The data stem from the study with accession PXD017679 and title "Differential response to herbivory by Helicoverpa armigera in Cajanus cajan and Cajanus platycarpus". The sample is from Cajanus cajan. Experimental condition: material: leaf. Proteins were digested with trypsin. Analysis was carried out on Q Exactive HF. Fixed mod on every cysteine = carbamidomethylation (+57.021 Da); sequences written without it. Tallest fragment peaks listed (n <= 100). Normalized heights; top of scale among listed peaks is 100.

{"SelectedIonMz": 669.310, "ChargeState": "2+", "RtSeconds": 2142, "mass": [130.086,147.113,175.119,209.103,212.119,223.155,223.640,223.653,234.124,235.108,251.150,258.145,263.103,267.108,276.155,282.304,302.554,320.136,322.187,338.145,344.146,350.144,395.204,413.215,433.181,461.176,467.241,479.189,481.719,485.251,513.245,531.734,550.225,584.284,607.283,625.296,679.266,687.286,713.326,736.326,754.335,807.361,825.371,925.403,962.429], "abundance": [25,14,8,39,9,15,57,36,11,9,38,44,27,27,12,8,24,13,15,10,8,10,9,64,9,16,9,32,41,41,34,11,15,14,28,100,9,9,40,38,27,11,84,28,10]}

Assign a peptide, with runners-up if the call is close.
1) FDLHAEPDHEK, very high

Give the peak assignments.
y(1) +K: 147.113
y(2) +E: 276.155
y(3) +H: 413.215
y(5) +PD: 625.296
y(6) +E: 754.335
y(7) +A: 825.371
y(8) +H: 962.429
y(8) 2+: 481.719
b(2) +FD: 263.103
b(4) +LH: 513.245
b(5) +A: 584.284
b(6) +E: 713.326
b(8) +PD: 925.403
b(9) 2+ +H: 531.734
y(1)-NH3: 130.086
y(2)-H2O: 258.145
y(3)-H2O: 395.204
y(5)-H2O: 607.283
y(6)-H2O: 736.326
y(7)-H2O: 807.361
a(2): 235.108
a(4): 485.251
HA internal: 209.103
LH-CO internal: 223.155
LH internal: 251.150
HE internal: 267.108
HAE-H2O internal: 320.136
LHA internal: 322.187
HAE internal: 338.145
PDH internal: 350.144
EPDH internal: 479.189

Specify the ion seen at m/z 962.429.
The annotation at m/z 962.429 is y(8), which stands for the last 8 residues (HAEPDHEK), charge 1+.

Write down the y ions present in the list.
y1, y2, y3, y5, y6, y7 and y8.

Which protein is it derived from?
carotenoid 9,10-dioxygenase (KK1_022683, A0A151TPR4), residues 435 to 445.